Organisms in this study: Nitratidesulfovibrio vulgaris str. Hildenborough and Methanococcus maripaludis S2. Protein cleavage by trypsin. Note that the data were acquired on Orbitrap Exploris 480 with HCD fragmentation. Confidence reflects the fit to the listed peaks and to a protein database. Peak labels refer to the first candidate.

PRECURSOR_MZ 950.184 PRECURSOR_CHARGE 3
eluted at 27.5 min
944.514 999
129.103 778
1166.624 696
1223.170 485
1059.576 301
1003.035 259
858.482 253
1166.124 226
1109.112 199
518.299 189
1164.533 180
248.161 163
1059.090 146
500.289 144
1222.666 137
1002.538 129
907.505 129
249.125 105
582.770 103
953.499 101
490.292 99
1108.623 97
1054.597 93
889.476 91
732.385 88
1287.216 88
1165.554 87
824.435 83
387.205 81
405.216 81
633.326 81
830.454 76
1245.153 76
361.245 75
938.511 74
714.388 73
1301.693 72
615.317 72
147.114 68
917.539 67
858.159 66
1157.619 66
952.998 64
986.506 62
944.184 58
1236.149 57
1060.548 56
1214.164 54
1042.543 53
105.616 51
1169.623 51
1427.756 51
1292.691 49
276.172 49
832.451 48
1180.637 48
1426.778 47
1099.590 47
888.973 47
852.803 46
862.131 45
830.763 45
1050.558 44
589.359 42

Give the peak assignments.
129.103  y1-H2O
147.114  y1
248.161  y2
249.125  a2
276.172  internal-FK
361.245  y3
387.205  b3-H2O
405.216  b3
490.292  y4
500.289  b4-H2O
518.299  b4
589.359  y5
615.317  b5-H2O
633.326  b5
714.388  b6-H2O
888.973  y16(2+)
889.476  b15-NH3(2+)
917.539  y9
944.184  p-H2O(3+)
944.514  p-NH3(3+)
952.998  y17(2+)
953.499  y17(2+) 13C
1002.538  y18(2+)
1003.035  y18(2+) 13C
1050.558  y19-NH3(2+)
1054.597  y10
1059.090  y19(2+)
1099.590  y20-H2O(2+)
1108.623  y20(2+)
1157.619  y21-NH3(2+)
1166.124  y21(2+)
1169.623  y11
1214.164  y22-NH3(2+)
1222.666  y22(2+)
1236.149  b22-NH3(2+)
1292.691  b23-NH3(2+)
1426.778  y13

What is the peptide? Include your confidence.
EFKIDVIVQNHVEKDHSGALVEITK [almost certain]